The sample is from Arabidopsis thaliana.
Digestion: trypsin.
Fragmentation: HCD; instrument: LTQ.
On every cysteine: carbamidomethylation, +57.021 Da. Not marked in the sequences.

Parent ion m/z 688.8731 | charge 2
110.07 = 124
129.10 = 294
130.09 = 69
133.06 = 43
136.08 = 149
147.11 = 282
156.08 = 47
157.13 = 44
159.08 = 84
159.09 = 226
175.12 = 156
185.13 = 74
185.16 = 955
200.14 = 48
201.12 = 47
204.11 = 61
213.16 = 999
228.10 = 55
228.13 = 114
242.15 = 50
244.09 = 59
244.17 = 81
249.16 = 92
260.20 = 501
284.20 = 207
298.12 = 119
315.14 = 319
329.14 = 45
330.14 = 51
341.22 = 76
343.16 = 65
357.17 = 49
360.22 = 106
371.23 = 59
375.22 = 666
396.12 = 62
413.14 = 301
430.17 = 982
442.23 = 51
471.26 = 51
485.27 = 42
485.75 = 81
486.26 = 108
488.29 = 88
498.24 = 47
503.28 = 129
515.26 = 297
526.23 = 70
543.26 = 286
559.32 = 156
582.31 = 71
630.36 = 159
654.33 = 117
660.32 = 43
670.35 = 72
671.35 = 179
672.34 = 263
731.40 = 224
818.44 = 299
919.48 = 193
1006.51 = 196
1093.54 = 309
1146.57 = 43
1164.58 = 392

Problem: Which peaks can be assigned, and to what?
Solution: y1 = 147.11, y3 = 360.22, y4 = 488.29, y5 = 559.32, y6 = 630.36, y7 = 731.40, y9 = 919.48, y10 = 1006.51, y11 = 1093.54, y12 = 1164.58, b2 = 213.16, b3 = 284.20, b4 = 371.23, y1-H2O = 129.10, y1-NH3 = 130.09, y4-NH3 = 471.26, y12-H2O = 1146.57, a2 = 185.16, internal-LA-CO = 157.13, internal-AS = 159.08, internal-LA = 185.13

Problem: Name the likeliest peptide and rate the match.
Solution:
1. VLASSTSTAAQNVK - almost certain

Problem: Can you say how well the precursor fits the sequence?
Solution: Calculated m/z 688.8726 implies an error of +0.7 ppm.

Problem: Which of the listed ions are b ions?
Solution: b2, b3 and b4.

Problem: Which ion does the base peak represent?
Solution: The m/z 213.16 peak is b2, meaning the first 2 residues (VL), charge 1+.